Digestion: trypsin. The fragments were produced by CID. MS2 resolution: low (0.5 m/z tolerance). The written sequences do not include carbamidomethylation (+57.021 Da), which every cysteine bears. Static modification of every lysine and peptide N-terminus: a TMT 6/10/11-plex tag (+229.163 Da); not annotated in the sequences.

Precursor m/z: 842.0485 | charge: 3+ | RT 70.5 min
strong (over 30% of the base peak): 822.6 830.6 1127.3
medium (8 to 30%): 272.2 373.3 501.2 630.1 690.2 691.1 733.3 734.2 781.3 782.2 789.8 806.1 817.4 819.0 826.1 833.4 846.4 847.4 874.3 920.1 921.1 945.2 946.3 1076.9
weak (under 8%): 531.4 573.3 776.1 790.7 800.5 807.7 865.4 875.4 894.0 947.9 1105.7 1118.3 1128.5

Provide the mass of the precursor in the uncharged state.
2523.124 Da. Working: subtract the proton mass 1.00728 from the m/z, then multiply by 3.

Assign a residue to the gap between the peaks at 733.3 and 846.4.
Delta = 113.1; match: leucine or isoleucine (L/I) (residue mass 113.1).

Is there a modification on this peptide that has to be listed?
Modifications to report: none.

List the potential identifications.
SDVSDIGSDNCSLADEEQTPR - 0.99

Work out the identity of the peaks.
b19++ 1127.3
y15-H2O++ 830.6
b6+ 846.4
b14++ 826.1
b13-H2O++ 781.3
y7+ 874.3
y3+ 373.3
y8+ or y17-H2O++ 945.2
b18++ 1076.9
b11++ 690.2
y2+ 272.2
b5+ 733.3
y4+ 501.2
b6+ isotope 847.4
y5+ 630.1
b3+ 531.4
y10++ 573.3
b16++ 947.9

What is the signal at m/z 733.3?
What appears at m/z 733.3 is b5+, namely the first 5 residues (SDVSD), charge 1+.

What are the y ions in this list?
y2, y3, y4, y5, y7 and y10.

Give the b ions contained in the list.
b3, b5, b6, b11, b14, b16, b18 and b19.

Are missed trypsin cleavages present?
Missed cleavages: none.